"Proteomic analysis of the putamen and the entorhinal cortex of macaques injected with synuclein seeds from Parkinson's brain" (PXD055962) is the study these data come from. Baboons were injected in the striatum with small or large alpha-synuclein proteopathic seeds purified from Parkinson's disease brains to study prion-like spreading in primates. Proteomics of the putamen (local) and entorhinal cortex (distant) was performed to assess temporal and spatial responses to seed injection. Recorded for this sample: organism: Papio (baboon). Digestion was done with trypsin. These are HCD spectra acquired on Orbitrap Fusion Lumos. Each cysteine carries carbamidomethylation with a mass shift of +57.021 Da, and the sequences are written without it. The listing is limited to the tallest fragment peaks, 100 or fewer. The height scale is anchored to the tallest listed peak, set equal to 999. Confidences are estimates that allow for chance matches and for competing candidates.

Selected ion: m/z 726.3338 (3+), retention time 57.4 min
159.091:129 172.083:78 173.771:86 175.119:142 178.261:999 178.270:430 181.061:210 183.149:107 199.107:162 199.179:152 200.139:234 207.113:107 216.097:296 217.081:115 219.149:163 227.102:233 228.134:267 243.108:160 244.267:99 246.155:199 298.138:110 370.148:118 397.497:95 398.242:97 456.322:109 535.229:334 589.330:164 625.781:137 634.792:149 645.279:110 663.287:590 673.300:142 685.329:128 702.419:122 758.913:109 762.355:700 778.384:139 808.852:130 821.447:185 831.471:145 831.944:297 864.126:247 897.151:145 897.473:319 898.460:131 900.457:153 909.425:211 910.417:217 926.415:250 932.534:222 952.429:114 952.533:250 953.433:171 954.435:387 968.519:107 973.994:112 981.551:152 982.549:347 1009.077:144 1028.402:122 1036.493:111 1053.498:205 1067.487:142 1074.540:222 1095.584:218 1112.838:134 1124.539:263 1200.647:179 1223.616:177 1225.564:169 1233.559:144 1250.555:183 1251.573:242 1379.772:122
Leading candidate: not identified